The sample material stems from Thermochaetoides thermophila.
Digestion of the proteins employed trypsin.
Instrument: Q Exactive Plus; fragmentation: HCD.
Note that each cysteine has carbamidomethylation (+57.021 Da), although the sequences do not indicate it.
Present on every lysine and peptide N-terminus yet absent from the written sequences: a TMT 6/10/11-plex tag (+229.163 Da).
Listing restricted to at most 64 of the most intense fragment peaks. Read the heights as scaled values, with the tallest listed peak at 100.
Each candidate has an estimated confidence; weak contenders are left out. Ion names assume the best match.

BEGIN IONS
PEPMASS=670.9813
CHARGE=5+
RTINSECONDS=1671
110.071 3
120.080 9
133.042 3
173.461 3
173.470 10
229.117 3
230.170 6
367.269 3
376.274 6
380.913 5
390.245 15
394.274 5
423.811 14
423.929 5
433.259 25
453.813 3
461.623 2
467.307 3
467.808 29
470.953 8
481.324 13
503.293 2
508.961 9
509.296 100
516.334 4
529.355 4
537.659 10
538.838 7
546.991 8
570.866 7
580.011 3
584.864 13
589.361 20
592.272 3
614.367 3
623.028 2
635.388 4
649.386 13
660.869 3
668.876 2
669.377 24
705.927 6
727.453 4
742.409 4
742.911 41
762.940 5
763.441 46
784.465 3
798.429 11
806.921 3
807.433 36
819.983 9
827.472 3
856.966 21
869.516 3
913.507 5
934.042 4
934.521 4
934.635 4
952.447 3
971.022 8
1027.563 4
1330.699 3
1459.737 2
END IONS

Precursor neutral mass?
3349.870 Da. Working: subtract the proton mass 1.00728 from the m/z, then multiply by 5.

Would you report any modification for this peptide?
No modifications to list.

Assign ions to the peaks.
imm H = 110.071, imm F = 120.080, imm C(cam) = 133.042, internal-LD = 229.117, tag ion = 230.170, y2^2 = 367.269, y1 = 376.274, b6^3 = 390.245, b3^2 = 394.274, y3^2 = 423.811, b7^3 = 433.259, b4^2 = 467.808, b8^3 = 470.953, y4^2 = 481.324, b9^3 = 509.296, b5^2 = 516.334, y5^2 = 538.838, b10^3 = 546.991, b11^3 = 580.011, b6^2 = 584.864, y6^2 = 589.361, internal-PHELD = 592.272, b12^3 = 623.028, b7^2 = 649.386, y7-NH3^2 = 660.869, y7^2 = 669.377, b8^2 = 705.927, y8^2 = 742.911, b9^2 = 763.441, y9-H2O^2 = 798.429, y9^2 = 807.433, b10^2 = 819.983, y10^2 = 856.966, b11^2 = 869.516, y11^2 = 913.507, b12^2 = 934.042, y12^2 = 971.022, y13^2 = 1027.563

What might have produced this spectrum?
1) KVTFPHELDIVEFCTDDLKK	firm, 99%

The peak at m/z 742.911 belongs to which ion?
The m/z 742.911 peak is y8^2, meaning the last 8 residues (FCTDDLKK), charge 2+.

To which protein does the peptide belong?
Ubiquitin carboxyl-terminal hydrolase (CTHT_0011600, G0S0X7, Chaetomium thermophilum), residues 341 to 360.

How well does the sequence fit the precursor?
m/z calculated: 670.9826. Resulting error: -2.0 ppm.